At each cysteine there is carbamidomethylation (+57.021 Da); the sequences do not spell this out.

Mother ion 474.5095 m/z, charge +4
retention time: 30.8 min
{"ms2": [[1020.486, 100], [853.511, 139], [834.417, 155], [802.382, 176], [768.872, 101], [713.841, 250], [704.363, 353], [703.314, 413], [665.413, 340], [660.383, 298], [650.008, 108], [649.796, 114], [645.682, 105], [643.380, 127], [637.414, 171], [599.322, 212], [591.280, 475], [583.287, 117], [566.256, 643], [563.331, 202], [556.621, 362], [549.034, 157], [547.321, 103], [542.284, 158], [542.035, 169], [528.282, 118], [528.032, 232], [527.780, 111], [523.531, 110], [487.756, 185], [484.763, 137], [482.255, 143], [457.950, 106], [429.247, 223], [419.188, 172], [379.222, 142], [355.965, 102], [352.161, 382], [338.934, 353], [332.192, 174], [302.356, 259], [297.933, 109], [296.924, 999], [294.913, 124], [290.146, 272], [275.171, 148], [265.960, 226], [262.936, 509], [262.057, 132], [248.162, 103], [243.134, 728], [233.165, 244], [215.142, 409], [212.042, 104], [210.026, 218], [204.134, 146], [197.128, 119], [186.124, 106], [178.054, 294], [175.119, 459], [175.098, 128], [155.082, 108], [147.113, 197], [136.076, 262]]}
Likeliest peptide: VKKLKDYAFVHFEDR [0.99]
Matched intensity: 27%
Cleavages seen: 11 of 14
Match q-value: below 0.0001
Source protein: Heterogeneous nuclear ribonucleoprotein R (HNRNPR, O43390)
Neutral mass: 1894.009 Da
Order taken from the database: K3-L4, D6-Y7, A8-F9
Fragment annotation:
  136.08 Y immonium
  175.12 y1
  290.15 y2
  352.16 y5^2
  419.19 y3
  547.32 b9^2
  556.62 y13^3
  566.26 y4
  599.32 y14^3
  649.80 y10^2
  703.31 y5
  713.84 y11^2
  802.38 y6
  1020.49 y8

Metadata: Material from Homo sapiens was analysed. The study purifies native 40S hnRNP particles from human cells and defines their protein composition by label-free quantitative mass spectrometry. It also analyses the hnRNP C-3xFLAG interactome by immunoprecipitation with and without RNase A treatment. Digestion was done with trypsin.